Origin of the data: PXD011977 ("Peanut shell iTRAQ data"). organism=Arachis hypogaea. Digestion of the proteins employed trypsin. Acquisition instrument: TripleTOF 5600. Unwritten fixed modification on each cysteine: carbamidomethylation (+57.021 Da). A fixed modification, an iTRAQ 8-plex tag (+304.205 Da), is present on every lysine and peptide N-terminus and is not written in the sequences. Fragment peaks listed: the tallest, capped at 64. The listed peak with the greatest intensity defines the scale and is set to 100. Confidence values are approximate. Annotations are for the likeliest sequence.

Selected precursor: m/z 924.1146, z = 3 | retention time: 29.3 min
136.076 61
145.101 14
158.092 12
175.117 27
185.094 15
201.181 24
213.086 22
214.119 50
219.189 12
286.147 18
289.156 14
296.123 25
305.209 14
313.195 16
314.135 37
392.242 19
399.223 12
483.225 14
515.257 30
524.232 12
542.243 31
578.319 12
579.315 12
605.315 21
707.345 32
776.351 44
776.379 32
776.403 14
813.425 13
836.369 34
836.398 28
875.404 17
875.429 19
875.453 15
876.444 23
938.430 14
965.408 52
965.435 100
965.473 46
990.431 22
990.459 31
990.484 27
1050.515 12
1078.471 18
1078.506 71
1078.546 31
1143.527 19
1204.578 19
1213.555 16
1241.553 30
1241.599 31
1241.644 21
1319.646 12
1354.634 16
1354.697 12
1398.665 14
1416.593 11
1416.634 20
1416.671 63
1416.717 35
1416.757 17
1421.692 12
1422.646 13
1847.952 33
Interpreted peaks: 175.117 = y1 +R, 776.351 = y7, 875.429 = y8 +V, 990.459 = y9 +D, 1204.578 = y11 +TI, 1416.671 = y13 +PD, 392.242 = b1 +S, 578.319 = b3 +GE, 707.345 = b4 +E, 836.398 = b5 +E, 965.435 = b6 +E, 1078.506 = b7 +L, 1241.599 = b8 +Y, 158.092 = y1-NH3, 286.147 = y2-NH3, 1398.665 = y13-H2O, 1050.515 = a7, 296.123 = int. PDT-H2O, 314.135 = int. PDT, 542.243 = int. PDTID, 136.076 = immonium Y, 305.209 = whole tag
Sequence: SGEEEELYLPDTIDVGNSSQQR
Reliability: 0.99
Mods: only the fixed ones
Matched intensity: 45%
Bond coverage: 13 of 21
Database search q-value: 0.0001
Measured neutral mass: 2769.322 Da